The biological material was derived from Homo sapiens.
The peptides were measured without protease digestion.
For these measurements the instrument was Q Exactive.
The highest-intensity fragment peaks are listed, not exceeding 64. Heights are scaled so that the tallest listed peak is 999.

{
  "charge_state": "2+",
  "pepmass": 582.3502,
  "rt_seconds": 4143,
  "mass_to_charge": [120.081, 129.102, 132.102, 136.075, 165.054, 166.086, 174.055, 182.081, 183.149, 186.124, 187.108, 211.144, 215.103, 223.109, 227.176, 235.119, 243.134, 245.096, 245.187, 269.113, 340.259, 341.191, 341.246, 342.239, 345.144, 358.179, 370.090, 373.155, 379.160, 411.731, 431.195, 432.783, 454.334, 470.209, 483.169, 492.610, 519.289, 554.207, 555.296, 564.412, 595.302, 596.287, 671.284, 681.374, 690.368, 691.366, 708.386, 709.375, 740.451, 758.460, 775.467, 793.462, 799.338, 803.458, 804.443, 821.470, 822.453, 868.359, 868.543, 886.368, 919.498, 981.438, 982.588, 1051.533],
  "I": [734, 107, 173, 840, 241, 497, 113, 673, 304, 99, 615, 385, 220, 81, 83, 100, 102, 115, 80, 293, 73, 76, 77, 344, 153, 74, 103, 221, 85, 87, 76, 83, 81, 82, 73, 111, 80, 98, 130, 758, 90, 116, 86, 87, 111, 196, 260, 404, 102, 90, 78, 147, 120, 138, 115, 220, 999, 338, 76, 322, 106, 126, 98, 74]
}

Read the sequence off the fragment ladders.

The precursor sits at m/z 582.3502 with charge 2+, so the neutral mass is 1162.686 Da.

y series, C-terminal residue first, counted from water plus a proton (19.018):
y1 132.102: +113.084 = L/I
y2 245.187: +113.085 = L/I
y3 342.239: +97.052 = P
Gap between the last y ion and the whole peptide (MH+): 821.45 = a stretch that the mass alone does not identify

b ions in order from the N-terminus, measured from a proton (1.007):
b2 245.096: +244.089 = maybe D + E, or M(+15.99) + P; order not shown
b3 358.179: +113.083 = L/I
b5 596.287: +238.108 = maybe H + T; order not shown
b6 709.375: +113.088 = L/I
b7 822.453: +113.078 = L/I
Delta mass, final b ion to full peptide (MH+ minus water): 323.23 = a stretch that the mass alone does not identify

These steps get as far as [244.089 Da]L[238.108 Da]LLPLL, leaving the gaps open. Mass does not tell L from I, so L stands for either.

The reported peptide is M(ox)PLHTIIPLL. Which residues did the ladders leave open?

M(ox)P weighs 244.088, for the gap of 244.089.
HT weighs 238.107, for the gap of 238.108.
The whole peptide comes to 1162.678 Da, against 1162.686 measured.

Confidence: confident, 99%
Peak assignments:
y1: 132.102
y2-H2O: 227.176
b2: 245.096
y2: 245.187
y3: 342.239
b3: 358.179
b7^2: 411.731
b5: 596.287
a6: 681.374
b6-H2O: 691.366
b6: 709.375
b7-CH4SO: 758.460
b7-H2O: 804.443
b7: 822.453